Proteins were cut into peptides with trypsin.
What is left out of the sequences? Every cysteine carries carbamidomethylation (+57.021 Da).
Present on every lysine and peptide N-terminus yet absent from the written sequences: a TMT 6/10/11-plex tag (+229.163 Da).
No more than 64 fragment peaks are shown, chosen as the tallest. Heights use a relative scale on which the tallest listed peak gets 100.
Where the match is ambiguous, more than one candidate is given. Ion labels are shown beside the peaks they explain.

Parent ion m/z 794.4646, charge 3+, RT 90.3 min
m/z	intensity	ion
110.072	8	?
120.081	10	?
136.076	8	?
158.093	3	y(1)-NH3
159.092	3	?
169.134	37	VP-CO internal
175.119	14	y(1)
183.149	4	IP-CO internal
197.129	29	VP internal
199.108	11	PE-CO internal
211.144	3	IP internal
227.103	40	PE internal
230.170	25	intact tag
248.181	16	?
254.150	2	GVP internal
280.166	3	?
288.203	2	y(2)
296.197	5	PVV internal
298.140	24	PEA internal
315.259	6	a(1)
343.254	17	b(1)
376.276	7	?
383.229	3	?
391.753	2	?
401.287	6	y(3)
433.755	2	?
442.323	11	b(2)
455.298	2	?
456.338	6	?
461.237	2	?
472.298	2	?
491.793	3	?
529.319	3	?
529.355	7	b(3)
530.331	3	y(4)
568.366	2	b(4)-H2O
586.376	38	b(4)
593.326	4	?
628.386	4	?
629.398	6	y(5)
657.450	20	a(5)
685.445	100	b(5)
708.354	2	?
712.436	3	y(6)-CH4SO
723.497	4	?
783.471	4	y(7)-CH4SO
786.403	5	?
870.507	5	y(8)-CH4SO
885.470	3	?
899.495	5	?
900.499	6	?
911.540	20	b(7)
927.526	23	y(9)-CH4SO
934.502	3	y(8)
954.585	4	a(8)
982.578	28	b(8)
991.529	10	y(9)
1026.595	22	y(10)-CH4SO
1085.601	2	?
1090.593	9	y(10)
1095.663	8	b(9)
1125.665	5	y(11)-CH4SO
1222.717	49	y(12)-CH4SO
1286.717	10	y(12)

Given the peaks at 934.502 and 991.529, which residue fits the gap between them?
The gap comes to 57.027. The residue that fits is glycine (G), residue mass 57.021.

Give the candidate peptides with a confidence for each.
1) IVSGVPEAIPVVGSAM(ox)VELLR, near certain

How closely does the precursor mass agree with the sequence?
Referenced to the computed m/z of 794.4607, the error is +4.9 ppm.

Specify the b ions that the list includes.
b1, b2, b3, b4, b5, b7, b8 and b9.

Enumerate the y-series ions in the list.
y1, y2, y3, y4, y5, y8, y9, y10 and y12.